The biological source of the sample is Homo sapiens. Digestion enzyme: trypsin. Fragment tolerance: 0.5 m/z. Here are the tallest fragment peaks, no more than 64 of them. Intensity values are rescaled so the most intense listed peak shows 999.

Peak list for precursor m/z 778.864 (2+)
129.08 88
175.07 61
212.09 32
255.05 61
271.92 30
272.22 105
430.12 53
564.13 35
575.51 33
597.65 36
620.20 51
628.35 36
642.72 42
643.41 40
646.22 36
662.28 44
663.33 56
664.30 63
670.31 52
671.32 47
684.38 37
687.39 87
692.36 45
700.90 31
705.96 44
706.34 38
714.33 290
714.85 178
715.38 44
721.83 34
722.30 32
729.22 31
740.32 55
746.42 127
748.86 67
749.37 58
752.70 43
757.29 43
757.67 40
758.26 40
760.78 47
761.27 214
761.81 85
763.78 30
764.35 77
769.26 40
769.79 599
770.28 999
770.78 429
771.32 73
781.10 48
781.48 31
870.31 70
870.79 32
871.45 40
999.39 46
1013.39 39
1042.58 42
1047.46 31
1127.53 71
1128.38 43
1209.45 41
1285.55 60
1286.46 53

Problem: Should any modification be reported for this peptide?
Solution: No reportable modification.

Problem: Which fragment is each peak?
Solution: 175.07 y1 | 255.05 y2-NH3 | 272.22 y2 | 430.12 b4 | 670.31 b6-NH3 | 684.38 y6 | 687.39 b6 | 714.33 y12^2 | 770.28 prec-H2O^2 | 870.31 y7 | 999.39 y8 | 1047.46 b9 | 1127.53 y9 | 1128.38 y9 13C | 1285.55 b11 | 1286.46 b11 13C

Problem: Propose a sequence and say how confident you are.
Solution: ESGRQEWSSTHPR
Reliability: secure, 99%

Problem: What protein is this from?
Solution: Cornulin (CRNN, Q9UBG3), residues 411 to 423.

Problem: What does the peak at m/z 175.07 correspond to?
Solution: The ion y1 accounts for m/z 175.07: the last residue (R), charge 1+.

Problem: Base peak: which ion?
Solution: m/z 770.28 is prec-H2O^2: the whole peptide after loss of water.

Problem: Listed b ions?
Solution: b4, b6, b9 and b11.